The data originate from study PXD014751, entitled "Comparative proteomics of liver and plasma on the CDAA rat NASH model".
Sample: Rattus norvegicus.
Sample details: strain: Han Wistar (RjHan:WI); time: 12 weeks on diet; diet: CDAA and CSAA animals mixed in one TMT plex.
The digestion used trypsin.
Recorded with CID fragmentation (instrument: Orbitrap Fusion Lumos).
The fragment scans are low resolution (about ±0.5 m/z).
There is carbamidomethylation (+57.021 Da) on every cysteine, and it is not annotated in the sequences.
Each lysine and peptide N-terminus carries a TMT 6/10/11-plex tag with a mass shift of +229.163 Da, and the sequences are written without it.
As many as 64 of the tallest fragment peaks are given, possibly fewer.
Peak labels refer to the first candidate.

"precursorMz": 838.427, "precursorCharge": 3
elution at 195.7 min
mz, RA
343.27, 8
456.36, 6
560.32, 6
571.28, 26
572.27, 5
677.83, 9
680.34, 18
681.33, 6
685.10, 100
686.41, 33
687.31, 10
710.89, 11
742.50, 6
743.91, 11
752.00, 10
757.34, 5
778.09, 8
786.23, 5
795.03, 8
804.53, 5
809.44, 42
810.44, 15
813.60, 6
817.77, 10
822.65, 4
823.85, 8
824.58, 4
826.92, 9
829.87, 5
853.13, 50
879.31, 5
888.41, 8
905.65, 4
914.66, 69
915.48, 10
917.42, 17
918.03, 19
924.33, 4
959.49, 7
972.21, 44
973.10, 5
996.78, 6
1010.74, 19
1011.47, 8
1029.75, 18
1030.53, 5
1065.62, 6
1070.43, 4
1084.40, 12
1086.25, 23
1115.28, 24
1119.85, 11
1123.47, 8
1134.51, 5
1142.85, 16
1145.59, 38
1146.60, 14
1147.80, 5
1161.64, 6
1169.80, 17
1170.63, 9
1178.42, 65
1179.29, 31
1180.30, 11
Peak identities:
680.34 y5
809.44 y6
924.33 y7
1011.47 y8
685.10 y9(2+)
742.50 y10(2+)
778.09 y11(2+)
813.60 y12(2+)
914.66 y14(2+)
972.21 y15(2+)
1029.75 y16(2+)
1086.25 y17(2+)
343.27 b1
456.36 b2
571.28 b3
686.41 b4
757.34 b5
888.41 b6
959.49 b7
1145.59 b9
752.00 b10(2+)
853.13 b12(2+)
917.42 b13(2+)
1010.74 b14(2+)
1084.40 b15(2+)
1119.85 b16(2+)
572.27 b3 isotope
681.33 y5 isotope
687.31 b4 isotope
810.44 y6 isotope
1146.60 b9 isotope
Top candidate: LLDDAMAADKSDEWFATR (99%)
Elemental formula: C105[13C]8H175N25[15N]2O35S | Intensity explained: 64% | Cleavages seen: 16 of 17 | Stretches of unproven order: T17-R18